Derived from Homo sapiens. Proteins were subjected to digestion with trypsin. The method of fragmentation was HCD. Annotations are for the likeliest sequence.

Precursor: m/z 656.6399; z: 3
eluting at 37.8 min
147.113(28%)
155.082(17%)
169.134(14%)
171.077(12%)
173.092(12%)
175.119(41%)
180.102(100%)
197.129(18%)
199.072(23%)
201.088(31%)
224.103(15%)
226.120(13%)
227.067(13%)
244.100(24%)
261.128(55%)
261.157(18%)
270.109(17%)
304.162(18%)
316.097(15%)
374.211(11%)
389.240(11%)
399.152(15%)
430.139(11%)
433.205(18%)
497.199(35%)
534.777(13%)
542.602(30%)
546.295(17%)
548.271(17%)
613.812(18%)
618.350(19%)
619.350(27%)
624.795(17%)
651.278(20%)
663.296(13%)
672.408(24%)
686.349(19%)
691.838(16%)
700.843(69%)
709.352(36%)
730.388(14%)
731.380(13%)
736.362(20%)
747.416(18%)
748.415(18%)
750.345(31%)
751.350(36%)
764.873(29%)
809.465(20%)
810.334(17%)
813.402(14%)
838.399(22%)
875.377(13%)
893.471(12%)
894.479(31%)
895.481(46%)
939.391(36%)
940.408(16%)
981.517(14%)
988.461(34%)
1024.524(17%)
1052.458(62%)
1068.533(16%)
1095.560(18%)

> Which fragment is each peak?
175.119 y1 +R | 672.408 y6 | 809.465 y7 +H | 981.517 y9 +GD | 534.777 y10²⁺ +S | 613.812 y12²⁺ +GT | 700.843 y14²⁺ +SS | 736.362 y15²⁺ +A | 764.873 y16²⁺ +G | 813.402 y17²⁺ +P | 199.072 b2 +(pyro)-QS | 497.199 b6 | 691.838 y14-H2O²⁺ | 171.077 a2 | 226.120 PGA internal

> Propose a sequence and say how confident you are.
(pyro)-QSSGPGASSGTSGDHGELVVR
ID confidence: very strong
Probable co-eluting peptide: LM(ox)IEM(ox)DGTENK, charge 2, m/z 656.79; its peaks: 147.113 y1 | 261.128 b2 | 261.157 y2 | 374.211 b3 | 548.271 y5 | 663.296 y6 | 810.334 y7 | 1052.458 y9